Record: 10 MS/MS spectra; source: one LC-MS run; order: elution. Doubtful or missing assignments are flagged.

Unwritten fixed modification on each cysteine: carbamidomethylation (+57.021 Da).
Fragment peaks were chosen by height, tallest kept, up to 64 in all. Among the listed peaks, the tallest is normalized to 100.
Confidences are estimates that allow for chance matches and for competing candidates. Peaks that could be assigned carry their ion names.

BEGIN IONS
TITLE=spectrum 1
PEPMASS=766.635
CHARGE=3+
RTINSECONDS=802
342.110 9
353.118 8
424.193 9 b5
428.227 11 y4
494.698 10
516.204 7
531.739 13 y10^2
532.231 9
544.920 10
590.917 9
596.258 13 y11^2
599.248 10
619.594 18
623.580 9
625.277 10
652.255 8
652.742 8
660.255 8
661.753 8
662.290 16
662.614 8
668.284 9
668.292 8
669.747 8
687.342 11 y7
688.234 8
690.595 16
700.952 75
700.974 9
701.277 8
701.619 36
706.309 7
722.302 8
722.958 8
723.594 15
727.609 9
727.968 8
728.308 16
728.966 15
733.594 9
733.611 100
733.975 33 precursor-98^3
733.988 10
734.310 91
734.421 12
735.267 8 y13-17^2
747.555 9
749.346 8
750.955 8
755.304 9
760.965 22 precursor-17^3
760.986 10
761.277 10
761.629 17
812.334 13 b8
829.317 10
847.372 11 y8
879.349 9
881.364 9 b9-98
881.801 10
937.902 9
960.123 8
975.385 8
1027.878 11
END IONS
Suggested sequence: SGAAHLCDS(+79.97)QETNCSTAGHSK, probability 0.85
Modified residues: phosphorylation on S9; Precursor neutral mass: 2296.883 Da

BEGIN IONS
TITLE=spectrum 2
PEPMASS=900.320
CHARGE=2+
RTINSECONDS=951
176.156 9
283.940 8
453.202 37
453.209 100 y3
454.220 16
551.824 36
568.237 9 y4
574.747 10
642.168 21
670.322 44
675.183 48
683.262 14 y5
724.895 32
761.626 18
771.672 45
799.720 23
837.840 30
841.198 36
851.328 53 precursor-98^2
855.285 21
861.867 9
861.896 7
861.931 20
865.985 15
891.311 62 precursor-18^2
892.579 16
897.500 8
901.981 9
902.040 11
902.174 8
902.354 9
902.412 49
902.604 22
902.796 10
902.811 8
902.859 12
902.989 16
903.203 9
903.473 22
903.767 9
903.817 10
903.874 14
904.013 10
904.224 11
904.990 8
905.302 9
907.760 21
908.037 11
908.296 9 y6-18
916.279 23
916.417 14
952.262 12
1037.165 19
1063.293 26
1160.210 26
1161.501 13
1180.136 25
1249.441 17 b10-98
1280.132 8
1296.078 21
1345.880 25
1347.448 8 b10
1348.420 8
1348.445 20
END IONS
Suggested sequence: NVYSS(+79.97)SRY(+79.97)DDYDR, probability 0.15 / NVYSSS(+79.97)RY(+79.97)DDYDR, probability 0.15 / NVY(+79.97)S(+79.97)SSRYDDYDR, probability 0.15 / NVYS(+79.97)SSRY(+79.97)DDYDR, probability 0.15
These differ only in where the modification sits.
Precursor neutral mass: 1798.625 Da

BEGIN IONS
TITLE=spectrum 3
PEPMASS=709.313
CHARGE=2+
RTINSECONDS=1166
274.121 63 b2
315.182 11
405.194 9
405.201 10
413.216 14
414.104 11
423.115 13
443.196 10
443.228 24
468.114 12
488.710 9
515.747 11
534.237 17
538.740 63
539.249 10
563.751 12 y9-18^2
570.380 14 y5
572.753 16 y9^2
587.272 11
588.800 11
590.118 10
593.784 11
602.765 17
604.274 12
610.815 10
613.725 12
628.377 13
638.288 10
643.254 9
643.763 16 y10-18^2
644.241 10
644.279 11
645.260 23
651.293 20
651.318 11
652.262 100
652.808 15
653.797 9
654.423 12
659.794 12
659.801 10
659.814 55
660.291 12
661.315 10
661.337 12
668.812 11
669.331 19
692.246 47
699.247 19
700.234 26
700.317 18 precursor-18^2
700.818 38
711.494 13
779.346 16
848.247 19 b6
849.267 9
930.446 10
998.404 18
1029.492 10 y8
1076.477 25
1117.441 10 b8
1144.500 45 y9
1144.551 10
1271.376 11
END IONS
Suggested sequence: LCDSY(+79.97)EIRPGK, probability 0.85 / LCDS(+79.97)YEIRPGK, probability 0.05
These differ only in where the modification sits.
Modified residues: phosphorylation on Y5; Precursor neutral mass: 1416.611 Da

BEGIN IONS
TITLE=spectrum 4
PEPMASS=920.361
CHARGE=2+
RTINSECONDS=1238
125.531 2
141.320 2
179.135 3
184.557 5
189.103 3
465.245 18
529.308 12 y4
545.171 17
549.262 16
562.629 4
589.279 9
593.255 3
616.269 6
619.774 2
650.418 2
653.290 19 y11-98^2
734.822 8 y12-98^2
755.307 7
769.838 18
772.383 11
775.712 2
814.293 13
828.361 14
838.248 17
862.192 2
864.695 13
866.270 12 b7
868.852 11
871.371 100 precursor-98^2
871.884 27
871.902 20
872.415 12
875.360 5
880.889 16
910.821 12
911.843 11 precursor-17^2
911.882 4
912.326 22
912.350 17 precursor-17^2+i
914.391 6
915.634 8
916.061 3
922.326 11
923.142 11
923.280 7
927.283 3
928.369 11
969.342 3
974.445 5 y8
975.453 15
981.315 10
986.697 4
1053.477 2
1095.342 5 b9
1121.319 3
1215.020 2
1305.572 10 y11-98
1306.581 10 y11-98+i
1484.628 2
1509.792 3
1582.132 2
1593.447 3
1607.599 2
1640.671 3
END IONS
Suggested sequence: DSAYFS(+79.97)DNDSEPEKR, probability 0.90
Modified residues: phosphorylation on S6; Precursor neutral mass: 1838.707 Da

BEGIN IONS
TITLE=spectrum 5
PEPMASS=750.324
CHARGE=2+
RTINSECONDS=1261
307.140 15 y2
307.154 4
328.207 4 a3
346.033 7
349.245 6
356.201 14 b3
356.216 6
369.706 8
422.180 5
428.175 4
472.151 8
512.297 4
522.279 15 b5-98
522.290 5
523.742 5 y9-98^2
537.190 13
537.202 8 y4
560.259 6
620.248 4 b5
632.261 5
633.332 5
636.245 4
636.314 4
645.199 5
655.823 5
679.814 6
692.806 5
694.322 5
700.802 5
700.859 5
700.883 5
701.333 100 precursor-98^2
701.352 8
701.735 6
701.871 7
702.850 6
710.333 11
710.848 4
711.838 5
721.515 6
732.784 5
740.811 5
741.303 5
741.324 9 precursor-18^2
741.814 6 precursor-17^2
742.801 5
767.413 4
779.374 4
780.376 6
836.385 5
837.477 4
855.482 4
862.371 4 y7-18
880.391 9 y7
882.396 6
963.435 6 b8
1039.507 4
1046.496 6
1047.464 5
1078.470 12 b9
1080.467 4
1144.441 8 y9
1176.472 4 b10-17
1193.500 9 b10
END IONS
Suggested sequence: ARQPS(+79.97)PFVDDCK, probability 0.90
Modified residues: phosphorylation on S5; Precursor neutral mass: 1498.633 Da

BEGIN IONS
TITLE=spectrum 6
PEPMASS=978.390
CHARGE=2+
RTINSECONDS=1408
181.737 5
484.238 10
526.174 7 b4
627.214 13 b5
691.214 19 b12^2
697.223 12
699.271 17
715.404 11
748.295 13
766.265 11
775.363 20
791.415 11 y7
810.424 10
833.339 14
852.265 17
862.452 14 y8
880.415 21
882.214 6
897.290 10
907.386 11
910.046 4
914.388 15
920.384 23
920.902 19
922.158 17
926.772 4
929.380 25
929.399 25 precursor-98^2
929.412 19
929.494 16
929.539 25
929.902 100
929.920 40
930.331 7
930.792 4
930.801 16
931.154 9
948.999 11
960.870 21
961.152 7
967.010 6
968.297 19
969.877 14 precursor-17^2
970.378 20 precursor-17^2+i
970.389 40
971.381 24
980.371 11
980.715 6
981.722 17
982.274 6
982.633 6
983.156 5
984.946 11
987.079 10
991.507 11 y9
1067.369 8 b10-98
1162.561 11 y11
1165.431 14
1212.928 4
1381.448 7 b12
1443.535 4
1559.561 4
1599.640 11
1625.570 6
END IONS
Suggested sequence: RS(+79.97)SDTS(+79.97)GNEASEIESVK, probability 0.45 / RSS(+79.97)DTS(+79.97)GNEASEIESVK, probability 0.35 / RSSDT(+79.97)S(+79.97)GNEASEIESVK, probability 0.05
These differ only in where the modification sits.
Precursor neutral mass: 1954.765 Da

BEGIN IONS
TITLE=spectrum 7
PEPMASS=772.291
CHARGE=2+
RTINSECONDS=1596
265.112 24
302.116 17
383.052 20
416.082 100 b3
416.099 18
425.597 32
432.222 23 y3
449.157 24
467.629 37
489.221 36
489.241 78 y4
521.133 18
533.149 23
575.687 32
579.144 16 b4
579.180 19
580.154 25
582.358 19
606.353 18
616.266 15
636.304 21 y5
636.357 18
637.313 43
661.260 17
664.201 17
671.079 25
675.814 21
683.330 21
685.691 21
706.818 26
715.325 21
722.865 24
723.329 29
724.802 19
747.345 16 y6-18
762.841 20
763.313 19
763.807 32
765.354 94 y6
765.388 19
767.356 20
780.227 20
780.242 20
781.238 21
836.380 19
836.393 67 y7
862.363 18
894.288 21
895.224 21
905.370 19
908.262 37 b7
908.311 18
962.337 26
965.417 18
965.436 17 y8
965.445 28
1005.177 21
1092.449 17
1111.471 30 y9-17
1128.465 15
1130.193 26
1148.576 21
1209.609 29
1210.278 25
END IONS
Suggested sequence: DGY(+79.97)YEAEFGQER, probability 0.98
Modified residues: phosphorylation on Y3; Precursor neutral mass: 1542.567 Da

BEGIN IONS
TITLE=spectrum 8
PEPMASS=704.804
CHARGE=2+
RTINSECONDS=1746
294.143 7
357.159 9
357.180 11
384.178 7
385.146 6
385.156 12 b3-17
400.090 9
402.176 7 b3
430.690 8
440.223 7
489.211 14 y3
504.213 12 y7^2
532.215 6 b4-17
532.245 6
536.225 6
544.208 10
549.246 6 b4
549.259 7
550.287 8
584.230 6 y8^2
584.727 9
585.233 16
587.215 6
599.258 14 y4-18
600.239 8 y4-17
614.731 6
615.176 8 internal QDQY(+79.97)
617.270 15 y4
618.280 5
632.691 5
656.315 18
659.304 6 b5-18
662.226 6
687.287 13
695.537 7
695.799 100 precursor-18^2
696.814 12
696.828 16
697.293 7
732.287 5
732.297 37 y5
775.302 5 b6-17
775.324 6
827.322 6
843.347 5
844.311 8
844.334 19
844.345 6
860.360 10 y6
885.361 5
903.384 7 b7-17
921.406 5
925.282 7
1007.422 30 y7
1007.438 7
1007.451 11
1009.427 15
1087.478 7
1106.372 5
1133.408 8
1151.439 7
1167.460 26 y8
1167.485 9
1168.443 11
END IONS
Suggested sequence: QLCFQDQY(+79.97)VK, probability 0.99
Modified residues: phosphorylation on Y8; Precursor neutral mass: 1407.593 Da

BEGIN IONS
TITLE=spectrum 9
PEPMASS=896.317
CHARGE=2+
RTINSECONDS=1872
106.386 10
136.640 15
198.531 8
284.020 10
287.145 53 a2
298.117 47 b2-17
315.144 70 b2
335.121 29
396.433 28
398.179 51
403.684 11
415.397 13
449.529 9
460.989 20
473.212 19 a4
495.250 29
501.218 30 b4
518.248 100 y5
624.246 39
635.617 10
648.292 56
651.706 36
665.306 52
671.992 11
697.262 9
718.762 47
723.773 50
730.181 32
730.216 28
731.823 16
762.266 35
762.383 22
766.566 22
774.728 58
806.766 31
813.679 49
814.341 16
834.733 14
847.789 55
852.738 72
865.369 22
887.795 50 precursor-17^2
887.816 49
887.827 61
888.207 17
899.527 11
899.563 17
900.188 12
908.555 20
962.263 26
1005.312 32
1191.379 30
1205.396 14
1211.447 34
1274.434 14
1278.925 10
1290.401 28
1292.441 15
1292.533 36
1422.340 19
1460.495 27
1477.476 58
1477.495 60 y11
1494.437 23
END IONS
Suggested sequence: WQGETWY(+79.97)Y(+79.97)GPCGK, probability 0.65 / WQGET(+79.97)WY(+79.97)YGPCGK, probability 0.15 / WQGET(+79.97)WYY(+79.97)GPCGK, probability 0.10
These differ only in where the modification sits.
Precursor neutral mass: 1790.619 Da

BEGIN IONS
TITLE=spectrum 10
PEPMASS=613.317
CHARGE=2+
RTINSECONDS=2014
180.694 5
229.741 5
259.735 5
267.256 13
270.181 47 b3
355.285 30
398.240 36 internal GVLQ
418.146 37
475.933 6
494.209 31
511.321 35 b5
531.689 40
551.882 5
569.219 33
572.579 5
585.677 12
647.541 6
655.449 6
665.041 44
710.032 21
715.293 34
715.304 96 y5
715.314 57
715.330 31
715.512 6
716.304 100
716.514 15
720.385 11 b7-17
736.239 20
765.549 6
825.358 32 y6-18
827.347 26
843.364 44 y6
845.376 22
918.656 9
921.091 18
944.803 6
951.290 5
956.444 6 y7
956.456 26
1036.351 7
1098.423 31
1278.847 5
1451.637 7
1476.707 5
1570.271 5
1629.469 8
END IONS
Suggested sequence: LGVLQPEVY(+79.97)K, probability 0.90
Modified residues: phosphorylation on Y9; Precursor neutral mass: 1224.619 Da

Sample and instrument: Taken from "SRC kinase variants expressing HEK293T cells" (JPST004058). Sample origin: Homo sapiens. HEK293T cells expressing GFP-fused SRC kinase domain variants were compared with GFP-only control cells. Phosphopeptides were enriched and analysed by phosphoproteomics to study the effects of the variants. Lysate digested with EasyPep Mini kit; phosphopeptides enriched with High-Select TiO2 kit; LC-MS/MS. Sample conditions: strain: HEK293T; material: cell lysate; extract: TiO2 phosphopeptide enrichment. The digestion used trypsin.